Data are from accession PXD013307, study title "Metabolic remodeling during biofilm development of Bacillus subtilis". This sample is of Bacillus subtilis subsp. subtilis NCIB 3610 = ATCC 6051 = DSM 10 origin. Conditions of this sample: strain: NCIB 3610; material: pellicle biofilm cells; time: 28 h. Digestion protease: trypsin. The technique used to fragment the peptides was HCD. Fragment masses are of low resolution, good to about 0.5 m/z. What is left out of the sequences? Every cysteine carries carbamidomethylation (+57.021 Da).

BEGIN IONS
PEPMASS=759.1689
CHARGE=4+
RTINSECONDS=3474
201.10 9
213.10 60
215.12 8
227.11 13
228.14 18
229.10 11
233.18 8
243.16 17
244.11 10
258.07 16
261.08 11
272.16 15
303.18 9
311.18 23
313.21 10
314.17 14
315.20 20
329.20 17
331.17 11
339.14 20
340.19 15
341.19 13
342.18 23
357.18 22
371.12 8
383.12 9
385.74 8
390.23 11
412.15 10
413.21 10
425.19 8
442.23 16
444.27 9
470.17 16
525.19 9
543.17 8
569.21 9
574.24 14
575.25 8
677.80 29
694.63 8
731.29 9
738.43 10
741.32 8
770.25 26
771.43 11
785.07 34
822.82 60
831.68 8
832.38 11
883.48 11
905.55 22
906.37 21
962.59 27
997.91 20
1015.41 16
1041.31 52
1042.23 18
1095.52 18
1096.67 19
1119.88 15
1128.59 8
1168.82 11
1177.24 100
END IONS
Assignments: 303.18 is y3 +GVK; 574.24 is y6 +GTI; 770.25 is y8 +PV; 385.74 is y8^2; 883.48 is y9 +L; 1095.52 is y11 +PD; 832.38 is y16^2; 905.55 is y17^2 +F; 1041.31 is y20^2 +SAI; 694.63 is y20^3; 785.07 is y23^3 +DGV; 213.10 is b2 +VI; 342.18 is b3 +E; 413.21 is b4 +A; 470.17 is b5 +G; 569.21 is b6 +V; 228.14 is y2-H2O; 314.17 is a3; 442.23 is a5 or y9^2; 822.82 is y24^3 or y16-H2O^2; 771.43 is y8+i
Candidates: {"VIEAGVLDGVSAIFGMHNKPDLPVGTIGVK": 0.99}
Calculated mass: 3032.6369 Da
Precursor mass error: +3.2 ppm
Bonds covered: 14 of 29
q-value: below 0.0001
Residues the ladder does not order: V1-I2, D8-V10, S11-I13, G15-K19, P20-D21, P23-V24, G25-I27, G28-K30